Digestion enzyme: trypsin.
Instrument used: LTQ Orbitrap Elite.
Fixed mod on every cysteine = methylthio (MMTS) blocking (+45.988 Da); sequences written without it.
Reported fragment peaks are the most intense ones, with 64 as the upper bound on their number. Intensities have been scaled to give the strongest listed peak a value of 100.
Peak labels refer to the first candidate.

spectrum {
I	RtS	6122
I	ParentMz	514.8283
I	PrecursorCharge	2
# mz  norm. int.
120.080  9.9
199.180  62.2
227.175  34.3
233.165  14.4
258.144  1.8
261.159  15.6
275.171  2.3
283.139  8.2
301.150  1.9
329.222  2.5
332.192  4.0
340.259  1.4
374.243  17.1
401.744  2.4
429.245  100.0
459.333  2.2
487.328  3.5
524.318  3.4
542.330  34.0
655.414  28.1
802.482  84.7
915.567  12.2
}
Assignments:
imm(F): 120.080
a2: 199.180
b2: 227.175
internal-LF-CO: 233.165
y2-NH3: 258.144
internal-LF: 261.159
y2: 275.171
internal-PGQ: 283.139
y3: 332.192
b3: 374.243
y7++: 401.744
y4: 429.245
a4: 459.333
b4: 487.328
y5: 542.330
y6: 655.414
y7: 802.482
y8: 915.567
Match: LLFLLPGQK
ID confidence: strong, 90%
Alternatives: IIFLLPGQK (very weak, 10%)
Formula: C51H85N11O11; Theoretical neutral mass: 1027.6430 Da; Error: -0.9 ppm; Explained intensity: 98%; Neutral mass: 1027.642 Da; Specificity: one end was not made by the enzyme